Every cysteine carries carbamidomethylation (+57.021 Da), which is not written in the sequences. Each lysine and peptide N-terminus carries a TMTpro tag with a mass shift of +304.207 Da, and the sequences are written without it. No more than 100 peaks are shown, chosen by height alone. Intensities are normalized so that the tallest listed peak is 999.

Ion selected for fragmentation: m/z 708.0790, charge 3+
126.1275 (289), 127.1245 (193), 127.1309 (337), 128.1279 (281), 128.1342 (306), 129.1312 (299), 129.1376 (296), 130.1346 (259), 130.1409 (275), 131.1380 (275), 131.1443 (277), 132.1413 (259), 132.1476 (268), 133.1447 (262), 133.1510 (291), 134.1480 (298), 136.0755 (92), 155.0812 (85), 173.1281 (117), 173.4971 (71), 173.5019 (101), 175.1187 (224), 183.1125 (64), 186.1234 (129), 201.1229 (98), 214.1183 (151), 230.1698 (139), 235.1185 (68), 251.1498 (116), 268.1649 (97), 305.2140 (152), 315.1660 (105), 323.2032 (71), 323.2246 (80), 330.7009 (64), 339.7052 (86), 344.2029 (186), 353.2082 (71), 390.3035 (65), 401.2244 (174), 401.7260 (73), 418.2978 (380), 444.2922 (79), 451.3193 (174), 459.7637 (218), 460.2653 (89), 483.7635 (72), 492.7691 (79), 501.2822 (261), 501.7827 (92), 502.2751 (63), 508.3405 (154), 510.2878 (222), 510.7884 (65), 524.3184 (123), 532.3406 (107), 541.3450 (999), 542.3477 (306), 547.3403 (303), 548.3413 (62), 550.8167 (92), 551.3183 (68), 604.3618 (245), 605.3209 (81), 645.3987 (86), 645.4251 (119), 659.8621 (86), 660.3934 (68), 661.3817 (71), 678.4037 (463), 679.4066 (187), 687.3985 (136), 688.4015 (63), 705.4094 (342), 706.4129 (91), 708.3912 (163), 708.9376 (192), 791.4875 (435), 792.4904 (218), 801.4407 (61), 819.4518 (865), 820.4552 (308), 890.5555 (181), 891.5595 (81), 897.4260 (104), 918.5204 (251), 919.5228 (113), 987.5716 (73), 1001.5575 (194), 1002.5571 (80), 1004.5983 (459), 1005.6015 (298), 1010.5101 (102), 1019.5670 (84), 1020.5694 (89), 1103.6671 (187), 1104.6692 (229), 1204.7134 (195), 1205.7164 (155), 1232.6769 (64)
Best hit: LEGTNVTVNVLHPGIVR, probability 99%
Calculated monoisotopic mass: 2121.2231 Da; Backbone bonds with an ion: 14 of 16; Protein match: Retinol dehydrogenase 14 (Rdh14, A6HAN7); Organism: Rattus norvegicus; Observed mass: 2121.215 Da
Matched peaks: [(541.3450, "y5"), (819.4518, "b5"), (678.4037, "y6"), (1004.5983, "y9"), (791.4875, "y7"), (418.2978, "b1"), (705.4094, "b4"), (127.1309, "reporter"), (820.4552, "b5 iso1"), (542.3477, "y5 iso1"), (128.1342, "reporter"), (547.3403, "b2"), (129.1312, "reporter"), (134.1480, "reporter"), (1005.6015, "y9 iso1"), (129.1376, "reporter"), (133.1510, "reporter"), (126.1275, "reporter"), (128.1279, "reporter"), (131.1443, "reporter"), (131.1380, "reporter"), (130.1409, "reporter"), (132.1476, "reporter"), (133.1447, "reporter"), (132.1413, "reporter"), (130.1346, "reporter"), (918.5204, "b6"), (604.3618, "b3"), (1104.6692, "y10 iso1"), (175.1187, "y1"), (792.4904, "y7 iso1"), (1204.7134, "y11"), (1001.5575, "b7-H2O"), (127.1245, "reporter"), (1103.6671, "y10"), (679.4066, "y6 iso1"), (890.5555, "y8"), (1205.7164, "y11 iso1"), (305.2140, "tag ion"), (214.1183, "internal NV"), (687.3985, "b4-H2O"), (186.1234, "internal NV-CO"), (524.3184, "y5-NH3"), (173.1281, "internal VT-CO"), (251.1498, "internal LH"), (919.5228, "b6 iso1"), (315.1660, "internal TNV"), (201.1229, "internal VT"), (268.1649, "internal PGI"), (706.4129, "b4 iso1"), (1020.5694, "b7 iso1"), (339.7052, "y6++"), (155.0812, "internal PG"), (1019.5670, "b7"), (891.5595, "y8 iso1"), (1002.5571, "b7-H2O iso1"), (444.2922, "y4"), (987.5716, "y9-NH3"), (661.3817, "y6-NH3"), (235.1185, "internal HP"), (390.3035, "a1"), (1232.6769, "b9"), (183.1125, "internal VT-H2O"), (688.4015, "b4-H2O iso1"), (548.3413, "b2 iso1"), (801.4407, "b5-H2O")]

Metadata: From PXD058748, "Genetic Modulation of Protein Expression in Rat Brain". The analysed material came from Rattus norvegicus. Sample conditions: material: whole brain. Protease for the digest: trypsin. Acquired on Orbitrap Fusion with HCD.